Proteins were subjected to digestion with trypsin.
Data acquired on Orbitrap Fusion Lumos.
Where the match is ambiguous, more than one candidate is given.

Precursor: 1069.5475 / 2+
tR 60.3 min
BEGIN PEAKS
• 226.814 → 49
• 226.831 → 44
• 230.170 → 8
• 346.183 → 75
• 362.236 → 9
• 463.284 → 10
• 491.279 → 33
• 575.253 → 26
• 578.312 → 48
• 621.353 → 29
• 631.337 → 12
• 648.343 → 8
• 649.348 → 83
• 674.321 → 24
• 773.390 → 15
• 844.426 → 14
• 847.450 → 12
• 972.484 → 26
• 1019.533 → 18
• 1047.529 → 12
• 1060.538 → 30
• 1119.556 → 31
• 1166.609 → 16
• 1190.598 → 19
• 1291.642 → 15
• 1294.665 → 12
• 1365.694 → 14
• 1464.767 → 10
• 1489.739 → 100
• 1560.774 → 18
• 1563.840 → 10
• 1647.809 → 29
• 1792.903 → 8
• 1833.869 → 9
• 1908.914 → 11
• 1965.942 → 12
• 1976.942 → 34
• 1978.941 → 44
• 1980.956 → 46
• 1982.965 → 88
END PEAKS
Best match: [+304.2071]-GESAPTTAFGAAVVGGDNGR
Conf.: very strong
PTMs: a TMTpro tag on the N-terminus; Chemical formula: C84[13C]7H145N25[15N]2O32; Mass error: +3.7 ppm; Backbone bonds with an ion: 13 of 19; Order not shown by the fragments: P5-T6, G10-A11, G15-D17, N18-R20
Interpreted peaks: 1489.739: y16; 649.348: b4; 346.183: y3; 578.312: b3; 491.279: b2; 1119.556: y12; 1060.538: p-H2O^2+; 1647.809: y18; 621.353: a4; 972.484: y11; 575.253: y6; 674.321: y7; 1190.598: y13; 1560.774: y17; 1019.533: b8; 1166.609: b9; 773.390: y8; 1291.642: y14; 1365.694: b12; 844.426: y9; 1294.665: b11; 631.337: b4-H2O; 847.450: b6; 1464.767: b13; 1563.840: b14; 463.284: a2; 362.236: b1; 1792.903: b17